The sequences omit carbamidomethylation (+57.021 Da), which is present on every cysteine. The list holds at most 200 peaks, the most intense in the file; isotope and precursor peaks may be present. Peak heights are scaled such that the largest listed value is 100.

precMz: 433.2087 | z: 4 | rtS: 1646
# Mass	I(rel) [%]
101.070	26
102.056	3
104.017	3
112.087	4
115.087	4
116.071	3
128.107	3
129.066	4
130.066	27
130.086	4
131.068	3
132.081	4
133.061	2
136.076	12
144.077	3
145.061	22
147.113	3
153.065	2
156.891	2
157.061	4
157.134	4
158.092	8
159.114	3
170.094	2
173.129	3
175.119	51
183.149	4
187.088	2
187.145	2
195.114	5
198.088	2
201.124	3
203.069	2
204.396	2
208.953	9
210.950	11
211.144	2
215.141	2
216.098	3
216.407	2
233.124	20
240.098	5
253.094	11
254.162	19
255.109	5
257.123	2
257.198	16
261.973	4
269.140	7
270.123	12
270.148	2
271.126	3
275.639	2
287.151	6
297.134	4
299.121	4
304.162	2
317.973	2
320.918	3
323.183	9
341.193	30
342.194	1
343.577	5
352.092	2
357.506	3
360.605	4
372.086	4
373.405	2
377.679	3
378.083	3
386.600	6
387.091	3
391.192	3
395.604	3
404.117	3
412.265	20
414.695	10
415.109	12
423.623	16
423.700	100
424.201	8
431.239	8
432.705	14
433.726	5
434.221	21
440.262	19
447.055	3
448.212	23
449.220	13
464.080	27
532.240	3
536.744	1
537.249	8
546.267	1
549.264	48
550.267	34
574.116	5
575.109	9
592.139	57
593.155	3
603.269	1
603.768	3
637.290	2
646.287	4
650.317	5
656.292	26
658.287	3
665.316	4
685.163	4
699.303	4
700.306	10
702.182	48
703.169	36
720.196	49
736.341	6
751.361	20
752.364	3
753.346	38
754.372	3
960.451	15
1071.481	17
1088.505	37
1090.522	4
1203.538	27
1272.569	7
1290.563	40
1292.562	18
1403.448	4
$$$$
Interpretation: RPSVSDQEREDQQR
Confidence: 0.99
Next best: -
Mods: none | Error: -4.8 ppm | Bonds covered: 9 of 13 | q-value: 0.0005 | From protein: Male fertility factor kl3 (kl-3, A8Y5B7) | Protein positions: 27-40 | Organism: Drosophila melanogaster | Observed mass: 1728.806 Da | Residues whose order the peaks leave open: R1-P2, E8-E10
Ion assignments:
- y1, 175.119
- y3, 431.239
- y4, 546.267
- y7, 960.451
- y8, 1088.505
- y9, 1203.538
- y10, 1290.563
- b2, 254.162
- b3, 341.193
- b4, 440.262
- y1-NH3, 158.092
- y5-NH3, 658.287
- y8-NH3, 1071.481
- y10-H2O, 1272.569
- b3-H2O, 323.183
- b7-NH3, 753.346
- a4, 412.265
- immonium Q, 101.070
- immonium E, 102.056
- immonium R-NH3, 112.087
- b3 isotope, 342.194

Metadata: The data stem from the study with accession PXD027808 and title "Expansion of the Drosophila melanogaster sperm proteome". organism=Drosophila melanogaster. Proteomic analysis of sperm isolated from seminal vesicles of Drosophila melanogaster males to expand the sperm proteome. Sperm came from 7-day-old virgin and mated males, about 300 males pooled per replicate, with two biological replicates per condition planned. Conditions of this sample: strain: w1118; material: sperm from seminal vesicles; time: 7 days old; medium: cornmeal medium. The proteins underwent trypsin digestion. Run on Q Exactive.